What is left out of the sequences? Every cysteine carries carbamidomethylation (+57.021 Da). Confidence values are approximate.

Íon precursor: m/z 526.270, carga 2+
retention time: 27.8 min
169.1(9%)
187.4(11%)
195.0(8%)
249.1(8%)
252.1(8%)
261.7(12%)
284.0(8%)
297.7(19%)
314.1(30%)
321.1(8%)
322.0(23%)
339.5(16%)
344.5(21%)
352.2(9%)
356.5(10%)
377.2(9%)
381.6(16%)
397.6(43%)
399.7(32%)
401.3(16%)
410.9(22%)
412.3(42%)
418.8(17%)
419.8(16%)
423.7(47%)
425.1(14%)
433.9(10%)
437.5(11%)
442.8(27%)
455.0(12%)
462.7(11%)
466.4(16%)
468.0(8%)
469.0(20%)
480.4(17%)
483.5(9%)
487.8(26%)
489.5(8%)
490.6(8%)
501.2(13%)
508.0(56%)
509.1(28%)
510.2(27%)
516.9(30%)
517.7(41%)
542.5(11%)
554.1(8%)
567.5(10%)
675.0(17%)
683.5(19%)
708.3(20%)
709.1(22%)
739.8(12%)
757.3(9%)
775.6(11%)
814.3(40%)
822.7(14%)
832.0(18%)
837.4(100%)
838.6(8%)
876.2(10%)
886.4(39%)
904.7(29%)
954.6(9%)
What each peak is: 480.4 y4; 708.3 y6 +EV; 837.4 y7 +E; 757.3 b7; 886.4 b8 +E; 838.6 y7 13C
Sequences that fit:
  TLEEVGKEF (0.95)
Monoisotopic mass: 1050.5233 Da
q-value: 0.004
Residues the ladder does not order: T1-L2, E4-V5, G6-K7

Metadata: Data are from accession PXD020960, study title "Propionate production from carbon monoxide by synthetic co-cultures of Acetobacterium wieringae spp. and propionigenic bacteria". The study covers Acetobacterium wieringae and Anaerotignum neopropionicum DSM 3847. Experimental condition: strain: Acetobacterium wieringae strain JM + Anaerotignum neopropionicum DSM 3847; material: cell pellet; treatment: carbon monoxide with 20 mM acetate; medium: basal medium with 1 mM formate, 0.1 g/L yeast extract, 20 mM acetate, CO/N2/CO2 (50:30:20) headspace; time: day 15; extract: SDS lysate, in-gel trypsin digest; fraction: gel slice 2. Digest: trypsin. The fragmentation method was CID, and the measurements were made on LTQ Orbitrap. Fragment m/z values are accurate only to about 0.5.